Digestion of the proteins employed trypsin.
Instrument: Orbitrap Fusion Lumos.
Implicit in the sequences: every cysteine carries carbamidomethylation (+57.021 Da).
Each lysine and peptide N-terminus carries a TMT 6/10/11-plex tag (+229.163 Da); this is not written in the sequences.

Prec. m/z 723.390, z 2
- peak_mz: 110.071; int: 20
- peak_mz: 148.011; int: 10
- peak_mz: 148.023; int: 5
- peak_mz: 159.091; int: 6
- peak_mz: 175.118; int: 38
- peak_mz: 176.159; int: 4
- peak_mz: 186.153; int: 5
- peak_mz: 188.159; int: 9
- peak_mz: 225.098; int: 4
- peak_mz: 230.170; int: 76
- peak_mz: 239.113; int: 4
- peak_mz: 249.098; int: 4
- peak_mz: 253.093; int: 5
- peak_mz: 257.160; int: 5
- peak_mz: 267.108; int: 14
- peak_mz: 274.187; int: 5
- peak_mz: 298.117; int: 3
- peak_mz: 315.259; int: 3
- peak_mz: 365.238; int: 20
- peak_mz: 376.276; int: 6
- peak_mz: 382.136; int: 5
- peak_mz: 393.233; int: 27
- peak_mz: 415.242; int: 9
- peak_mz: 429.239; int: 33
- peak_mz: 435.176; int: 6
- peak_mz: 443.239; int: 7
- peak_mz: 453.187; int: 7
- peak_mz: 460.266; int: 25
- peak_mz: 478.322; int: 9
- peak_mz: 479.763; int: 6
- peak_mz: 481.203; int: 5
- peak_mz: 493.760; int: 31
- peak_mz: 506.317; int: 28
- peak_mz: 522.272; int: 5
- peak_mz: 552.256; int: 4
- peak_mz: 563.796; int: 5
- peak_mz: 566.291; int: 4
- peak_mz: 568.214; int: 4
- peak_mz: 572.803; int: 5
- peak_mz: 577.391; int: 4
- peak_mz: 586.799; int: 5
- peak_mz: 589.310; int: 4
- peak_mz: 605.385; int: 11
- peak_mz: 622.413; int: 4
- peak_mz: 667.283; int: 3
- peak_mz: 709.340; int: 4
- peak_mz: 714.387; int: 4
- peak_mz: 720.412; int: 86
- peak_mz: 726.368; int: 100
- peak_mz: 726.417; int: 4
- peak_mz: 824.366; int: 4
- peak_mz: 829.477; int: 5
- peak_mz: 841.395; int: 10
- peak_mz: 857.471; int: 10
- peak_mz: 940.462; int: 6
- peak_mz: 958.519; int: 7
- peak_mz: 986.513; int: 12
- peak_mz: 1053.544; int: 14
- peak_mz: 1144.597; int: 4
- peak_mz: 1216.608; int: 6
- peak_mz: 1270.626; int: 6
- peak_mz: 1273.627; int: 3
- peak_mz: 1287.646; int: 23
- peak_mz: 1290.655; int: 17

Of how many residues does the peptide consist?
9 residues.

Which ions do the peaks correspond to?
m/z 175.12: y1
m/z 274.19: y2
m/z 460.27: y3
m/z 589.31: y4
m/z 726.37: y5
m/z 841.40: y6
m/z 940.46: y7
m/z 1053.54: y8
m/z 393.23: b1
m/z 506.32: b2
m/z 605.39: b3
m/z 720.41: b4
m/z 857.47: b5
m/z 429.24: b5++
m/z 986.51: b6
m/z 493.76: b6++
m/z 586.80: b7++
m/z 257.16: y2-NH3
m/z 443.24: y3-NH3
m/z 709.34: y5-NH3
m/z 824.37: y6-NH3
m/z 365.24: a1
m/z 478.32: a2
m/z 577.39: a3
m/z 829.48: a5
m/z 958.52: a6
m/z 714.39: prec-H2O++
m/z 225.10: internal-DH-CO
m/z 239.11: internal-HE-CO
m/z 249.10: internal-HE-H2O
m/z 253.09: internal-DH
m/z 267.11: internal-HE
m/z 382.14: internal-DHE
m/z 435.18: internal-HEW-H2O
m/z 453.19: internal-HEW
m/z 481.20: internal-VDHE
m/z 552.26: internal-HEWV
m/z 568.21: internal-DHEW
m/z 110.07: imm. H
m/z 159.09: imm. W
m/z 230.17: cleaved tag

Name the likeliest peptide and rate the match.
YLVDHEWVR (prob. 0.99)